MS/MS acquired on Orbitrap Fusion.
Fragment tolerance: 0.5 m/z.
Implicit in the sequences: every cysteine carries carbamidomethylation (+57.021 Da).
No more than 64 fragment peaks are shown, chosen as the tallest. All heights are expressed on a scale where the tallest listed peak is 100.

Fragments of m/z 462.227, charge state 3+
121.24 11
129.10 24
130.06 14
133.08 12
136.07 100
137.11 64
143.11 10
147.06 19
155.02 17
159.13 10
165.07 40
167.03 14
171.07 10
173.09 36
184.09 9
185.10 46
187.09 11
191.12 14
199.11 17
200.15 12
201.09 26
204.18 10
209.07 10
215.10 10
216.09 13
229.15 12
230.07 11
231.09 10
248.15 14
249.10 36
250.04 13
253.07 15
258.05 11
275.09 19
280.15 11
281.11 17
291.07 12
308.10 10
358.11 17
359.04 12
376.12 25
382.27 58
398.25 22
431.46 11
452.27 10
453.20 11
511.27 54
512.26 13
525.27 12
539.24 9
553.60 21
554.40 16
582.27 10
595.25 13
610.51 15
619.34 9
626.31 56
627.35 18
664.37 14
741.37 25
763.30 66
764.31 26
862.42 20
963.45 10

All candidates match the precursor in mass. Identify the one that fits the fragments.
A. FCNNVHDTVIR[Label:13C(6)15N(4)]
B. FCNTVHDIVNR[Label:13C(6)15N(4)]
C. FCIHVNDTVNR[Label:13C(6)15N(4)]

B. The b and y ion matches total 8 for A, 12 for B and 6 for C.

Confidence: 0.99
Fragment annotation: 185.10 (y1), 280.15 (a2), 281.11 (y2-H2O), 308.10 (b2), 382.27 (y6++), 398.25 (y3), 511.27 (y4), 512.26 (y4 13C), 539.24 (y9++), 619.34 (y10++), 626.31 (y5), 627.35 (y5 13C), 763.30 (y6), 764.31 (y6 13C), 862.42 (y7), 963.45 (y8)